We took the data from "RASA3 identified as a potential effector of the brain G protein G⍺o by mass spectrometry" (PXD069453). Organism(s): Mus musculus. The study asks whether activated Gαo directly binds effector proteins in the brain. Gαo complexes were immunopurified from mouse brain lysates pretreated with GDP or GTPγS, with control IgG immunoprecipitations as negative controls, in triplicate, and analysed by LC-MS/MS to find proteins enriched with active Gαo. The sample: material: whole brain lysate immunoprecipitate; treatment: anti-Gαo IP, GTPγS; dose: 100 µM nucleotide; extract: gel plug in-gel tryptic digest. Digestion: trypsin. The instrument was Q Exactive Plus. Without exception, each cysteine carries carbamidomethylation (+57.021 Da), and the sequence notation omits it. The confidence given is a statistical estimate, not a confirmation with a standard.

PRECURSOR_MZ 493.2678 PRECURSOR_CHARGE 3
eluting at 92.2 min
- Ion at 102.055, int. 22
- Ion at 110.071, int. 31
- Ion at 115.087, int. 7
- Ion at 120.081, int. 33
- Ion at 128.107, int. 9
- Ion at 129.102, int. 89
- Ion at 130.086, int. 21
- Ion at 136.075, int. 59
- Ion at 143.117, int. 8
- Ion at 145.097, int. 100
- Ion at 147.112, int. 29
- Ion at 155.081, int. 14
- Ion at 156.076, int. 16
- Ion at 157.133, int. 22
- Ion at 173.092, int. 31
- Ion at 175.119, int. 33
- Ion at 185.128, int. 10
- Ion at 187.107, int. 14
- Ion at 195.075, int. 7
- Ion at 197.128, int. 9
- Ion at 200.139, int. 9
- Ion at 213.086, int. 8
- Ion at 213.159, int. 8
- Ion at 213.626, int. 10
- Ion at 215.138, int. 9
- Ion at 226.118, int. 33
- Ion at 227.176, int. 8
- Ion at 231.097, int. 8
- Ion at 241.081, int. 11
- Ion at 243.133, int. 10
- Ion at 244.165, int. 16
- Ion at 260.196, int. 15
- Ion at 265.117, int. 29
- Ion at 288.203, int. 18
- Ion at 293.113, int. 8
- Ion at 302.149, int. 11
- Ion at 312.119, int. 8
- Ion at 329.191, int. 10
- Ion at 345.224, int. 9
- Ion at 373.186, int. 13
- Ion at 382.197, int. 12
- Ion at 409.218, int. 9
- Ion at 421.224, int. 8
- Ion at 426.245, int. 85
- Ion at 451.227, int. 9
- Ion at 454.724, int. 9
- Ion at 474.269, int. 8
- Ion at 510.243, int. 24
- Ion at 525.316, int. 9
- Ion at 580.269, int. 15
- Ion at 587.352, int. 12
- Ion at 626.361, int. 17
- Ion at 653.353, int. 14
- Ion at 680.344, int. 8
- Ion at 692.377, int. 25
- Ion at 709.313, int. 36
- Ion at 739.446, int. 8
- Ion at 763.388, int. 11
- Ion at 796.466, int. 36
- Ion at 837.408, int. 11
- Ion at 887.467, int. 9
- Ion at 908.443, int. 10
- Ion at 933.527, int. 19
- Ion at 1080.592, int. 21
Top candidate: TAPQFHGLTVPGPR (high)
PTMs: none; Molecular formula: C67H104N20O18; Monoisotopic mass: 1476.7837 Da; Error: -1.5 ppm; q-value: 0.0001; Species: Mus musculus; Order taken from the database: T1-A2, P3-Q4, G12-P13
Explained peaks: 175.119 = y1, 329.191 = y3, 426.245 = y4, 213.626 = y4^2+, 525.316 = y5, 626.361 = y6, 739.446 = y7, 796.466 = y8, 933.527 = y9, 1080.592 = y10, 653.353 = y12^2+, 173.092 = b2, 409.218 = y4-NH3, 155.081 = b2-H2O, 145.097 = a2, 373.186 = int(PQF), 510.243 = int(PQFH), 110.071 = imm H, 120.081 = imm F